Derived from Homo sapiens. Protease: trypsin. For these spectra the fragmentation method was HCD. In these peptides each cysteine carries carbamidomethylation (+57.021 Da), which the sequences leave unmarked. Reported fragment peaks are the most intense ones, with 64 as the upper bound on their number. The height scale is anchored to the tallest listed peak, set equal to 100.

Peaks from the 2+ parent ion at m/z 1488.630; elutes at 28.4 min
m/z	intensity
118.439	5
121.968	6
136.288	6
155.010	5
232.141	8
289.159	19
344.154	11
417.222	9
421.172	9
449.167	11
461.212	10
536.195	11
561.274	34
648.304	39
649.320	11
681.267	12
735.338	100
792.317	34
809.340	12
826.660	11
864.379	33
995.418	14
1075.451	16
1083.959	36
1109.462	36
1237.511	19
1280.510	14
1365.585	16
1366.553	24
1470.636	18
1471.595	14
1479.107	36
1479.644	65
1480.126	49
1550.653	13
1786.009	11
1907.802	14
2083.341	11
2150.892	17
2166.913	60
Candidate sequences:
#1 QSSYSQQPYNNQGQQQNMESSGSQGGR selected as M+1 - 0.90
Elemental formula: C117H179N41O49S; Explained intensity: 66%; Cleavages seen: 13 of 26; Species: Homo sapiens; Residues whose order the peaks leave open: Q1-Q7, P8-Q12, G13-Q14, G22-S23, G26-R27
Annotation:
- y2, 232.141
- y3, 289.159
- int SQQ, 344.154
- y4, 417.222
- b4-NH3, 449.167
- b5-NH3, 536.195
- y6, 561.274
- y7, 648.304
- y8, 735.338
- b7-NH3, 792.317
- b7, 809.340
- y9, 864.379
- y10, 995.418
- y20-NH3(2+), 1075.451
- y20(2+), 1083.959
- y11, 1109.462
- y12, 1237.511
- b11-NH3, 1280.510
- y13, 1365.585
- parent-H2O(2+), 1479.107
- y15, 1550.653
- y20, 2166.913